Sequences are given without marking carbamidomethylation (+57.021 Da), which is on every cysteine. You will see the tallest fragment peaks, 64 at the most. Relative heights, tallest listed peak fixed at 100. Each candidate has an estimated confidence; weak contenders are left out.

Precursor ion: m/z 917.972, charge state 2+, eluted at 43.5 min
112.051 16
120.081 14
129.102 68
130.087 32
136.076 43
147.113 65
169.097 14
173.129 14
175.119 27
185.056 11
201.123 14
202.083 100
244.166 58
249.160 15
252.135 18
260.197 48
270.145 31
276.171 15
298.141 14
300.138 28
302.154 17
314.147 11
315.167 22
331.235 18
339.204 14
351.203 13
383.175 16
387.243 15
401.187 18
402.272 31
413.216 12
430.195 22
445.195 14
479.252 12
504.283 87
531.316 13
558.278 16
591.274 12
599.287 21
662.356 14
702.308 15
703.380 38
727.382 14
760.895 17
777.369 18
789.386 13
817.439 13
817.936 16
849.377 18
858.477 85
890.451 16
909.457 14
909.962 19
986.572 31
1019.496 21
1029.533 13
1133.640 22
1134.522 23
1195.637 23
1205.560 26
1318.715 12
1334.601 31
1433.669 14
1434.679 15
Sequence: SNIDSGQFKPVMEAAIK
Confidence: firm, 99%
PTMs: none
Elemental formula: C80H131N21O26S
Intensity explained: 53%
Backbone bonds with an ion: 13 of 16
Residues whose order the peaks leave open: S1-N2, G6-Q7, P10-V11
Peak labels: 202.08: b2 | 858.48: y8 | 129.10: y1-H2O | 147.11: y1 | 260.20: y2 | 703.38: y13²⁺ | 130.09: y1-NH3 | 986.57: y9 | 402.27: y4 | 430.20: b4 | 315.17: b3 | 1133.64: y10 | 599.29: int(PVMEAA) | 909.96: prec-NH3²⁺+i | 331.24: y3 | 849.38: b8 | 760.90: y14²⁺ | 817.94: y15²⁺+i | 1434.68: b13+i | 702.31: b7 | 276.17: int(FK) | 1433.67: b13 | 120.08: imm. F | 298.14: b3-NH3 | 662.36: y6 | 909.46: prec-NH3²⁺ | 817.44: y15²⁺ | 531.32: y5 | 1318.72: y12 | 185.06: b2-NH3

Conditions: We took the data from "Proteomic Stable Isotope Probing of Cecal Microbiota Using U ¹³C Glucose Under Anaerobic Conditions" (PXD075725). Proteomic stable isotope probing was used to identify active members of mouse cecal microbiota that assimilate carbon from glucose. Cecal microbiota were incubated anaerobically in deoxygenated M9 medium with 100% U-13C glucose, and proteins were analysed by metaproteomics to measure 13C incorporation. Conditions of this sample: organism: mouse cecal microbiota; treatment: 100% U-13C glucose labelling; medium: deoxygenated M9 medium with 0.3 g/L sodium thioglycolate; setting: anaerobic incubation. The protein sample was treated with trypsin for digestion. Spectra were acquired by HCD fragmentation; the instrument was Orbitrap Fusion Lumos.